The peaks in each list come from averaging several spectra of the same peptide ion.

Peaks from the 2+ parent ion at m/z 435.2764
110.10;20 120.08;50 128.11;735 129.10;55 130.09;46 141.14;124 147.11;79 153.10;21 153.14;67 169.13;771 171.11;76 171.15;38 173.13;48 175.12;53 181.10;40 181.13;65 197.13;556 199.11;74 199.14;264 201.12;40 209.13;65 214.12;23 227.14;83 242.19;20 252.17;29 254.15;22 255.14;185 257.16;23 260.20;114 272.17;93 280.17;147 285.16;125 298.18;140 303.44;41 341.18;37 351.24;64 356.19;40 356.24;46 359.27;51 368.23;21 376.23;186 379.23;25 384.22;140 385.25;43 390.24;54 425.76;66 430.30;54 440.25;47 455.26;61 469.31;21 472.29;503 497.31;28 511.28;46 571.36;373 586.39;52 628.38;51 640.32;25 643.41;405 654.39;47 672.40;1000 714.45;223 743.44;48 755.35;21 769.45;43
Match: (ac)-LAGGVAVIK [very high, 99%]
Modifications: acetylation on the N-terminus
Monoisotopic mass: 868.5382 Da
Species: Escherichia coli
Fragment annotation:
128.11: a1
643.41: y7
199.14: a2
714.45: y8
285.16: AGGV internal
260.20: y2
227.14: b2
147.11: y1
209.13: b2-H2O
129.10: y1-H2O
430.30: y4
586.39: y6
359.27: y3
440.25: b5
511.28: b6
130.09: y1-NH3
341.18: b4
214.12: GGV internal
242.19: y2-H2O

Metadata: Sample: Escherichia coli. Precursors were fragmented using HCD.